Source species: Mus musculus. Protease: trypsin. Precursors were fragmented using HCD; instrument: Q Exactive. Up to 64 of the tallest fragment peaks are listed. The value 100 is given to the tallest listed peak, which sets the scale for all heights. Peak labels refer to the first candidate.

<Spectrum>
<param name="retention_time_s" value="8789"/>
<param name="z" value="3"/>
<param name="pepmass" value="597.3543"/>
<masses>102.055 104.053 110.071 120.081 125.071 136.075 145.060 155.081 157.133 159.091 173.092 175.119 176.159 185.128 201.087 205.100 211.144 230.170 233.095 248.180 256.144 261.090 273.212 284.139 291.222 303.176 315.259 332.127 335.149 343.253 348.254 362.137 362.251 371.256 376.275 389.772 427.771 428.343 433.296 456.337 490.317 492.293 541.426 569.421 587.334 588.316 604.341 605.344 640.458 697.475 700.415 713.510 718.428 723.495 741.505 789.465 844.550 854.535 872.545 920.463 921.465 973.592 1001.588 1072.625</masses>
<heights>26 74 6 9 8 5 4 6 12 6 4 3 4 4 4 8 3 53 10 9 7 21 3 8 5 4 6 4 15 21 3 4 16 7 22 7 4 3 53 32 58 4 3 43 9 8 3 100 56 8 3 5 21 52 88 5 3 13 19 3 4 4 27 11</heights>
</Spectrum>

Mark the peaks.
376.275: y1 +K[TMT6plex]; 433.296: y2 +G; 490.317: y3 +G; 605.344: y4 +N[Deamidated]; 303.176: y4^2; 718.428: y5 +L; 789.465: y6 +A; 343.253: b1 +[TMT6plex]-L; 456.337: b2 +L; 569.421: b3 +L; 640.458: b4 +A; 741.505: b5 +T; 872.545: b6 +M; 1001.588: b7 +E; 1072.625: b8 +A; 587.334: y4-H2O; 588.316: y4-NH3; 723.495: b5-H2O; 854.535: b6-H2O; 315.259: a1; 428.343: a2; 541.426: a3; 713.510: a5; 844.550: a6; 973.592: a7; 155.081: internal AT-H2O; 157.133: internal LA-CO; 173.092: internal AT; 185.128: internal LA; 201.087: internal EA; 205.100: internal TM-CO; 233.095: internal TM; 261.090: internal ME; 332.127: internal MEA; 362.137: internal TME; 102.055: imm E; 104.053: imm M; 230.170: intact tag

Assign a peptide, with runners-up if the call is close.
[TMT6plex]-LLLATMEALN[Deamidated]GGK[TMT6plex] (0.99)

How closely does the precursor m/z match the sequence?
We calculate m/z 597.3548, so the error is -0.8 ppm.